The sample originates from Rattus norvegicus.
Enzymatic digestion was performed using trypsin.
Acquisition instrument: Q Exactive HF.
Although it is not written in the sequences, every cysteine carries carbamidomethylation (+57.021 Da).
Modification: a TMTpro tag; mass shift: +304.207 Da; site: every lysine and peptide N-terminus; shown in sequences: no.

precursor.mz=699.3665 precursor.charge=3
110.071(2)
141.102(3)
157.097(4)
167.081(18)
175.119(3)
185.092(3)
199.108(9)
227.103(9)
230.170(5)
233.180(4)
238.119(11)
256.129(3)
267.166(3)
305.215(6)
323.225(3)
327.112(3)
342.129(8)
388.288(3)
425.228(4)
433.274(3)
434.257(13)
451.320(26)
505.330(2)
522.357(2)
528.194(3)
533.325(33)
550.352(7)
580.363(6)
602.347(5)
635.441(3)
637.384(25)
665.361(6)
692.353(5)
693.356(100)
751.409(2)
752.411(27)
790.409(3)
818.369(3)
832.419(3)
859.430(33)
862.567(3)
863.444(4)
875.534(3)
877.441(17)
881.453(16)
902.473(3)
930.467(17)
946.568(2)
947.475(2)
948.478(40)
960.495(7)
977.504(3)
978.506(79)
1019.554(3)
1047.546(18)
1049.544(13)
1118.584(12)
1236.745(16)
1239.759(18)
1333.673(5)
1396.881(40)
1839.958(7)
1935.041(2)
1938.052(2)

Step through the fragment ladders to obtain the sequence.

For precursor m/z 699.3665 and charge 3+: neutral mass 2095.078 Da.

Beginning at water plus a proton (19.018), read the y ions from the C-terminus:
y1 451.320: +432.302 = K(+304.21)
y2 580.363: +129.043 = E
y3 637.384: +57.021 = G
y4 752.411: +115.027 = D
y5 881.453: +129.042 = E
y6 978.506: +97.053 = P
y7 1049.544: +71.038 = A
Beyond the last y ion, up to the whole peptide (MH+): 1046.54 = a gap, not read here

The b-ion series, read from the N-terminus, with a start of 1.007 (one proton):
b1 434.257: +433.250 = E with the terminal +304.21
b2 533.325: +99.068 = V
b3 693.356: +160.031 = C(+57.02)
b4 790.409: +97.053 = P
b5 877.441: +87.032 = S
b6 948.478: +71.037 = A
b7 1047.546: +99.068 = V
b8 1118.584: +71.038 = A

Matched to EVCPSAVAPEDGEK, 2095.075 Da calc.

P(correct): 99%
Marked peaks: b3 (693.356) | y6 (978.506) | b6 (948.478) | b5-H2O (859.430) | b2 (533.325) | y4 (752.411) | y1 (451.320) | y3 (637.384) | internal PS-H2O (167.081) | b7 (1047.546) | b6-H2O (930.467) | b5 (877.441) | y5 (881.453) | b1 (434.257) | y7 (1049.544) | b8 (1118.584) | internal PSA-H2O (238.119) | internal PE (227.103) | internal PE-CO (199.108) | internal PED (342.129) | y6-H2O (960.495) | a3 (665.361) | cleaved tag (305.215) | y2 (580.363) | y5-H2O (863.444) | internal PS-CO (157.097) | internal PSA (256.129) | internal PS (185.092) | internal PEDGE (528.194) | a7 (1019.554) | b4 (790.409) | a2 (505.330)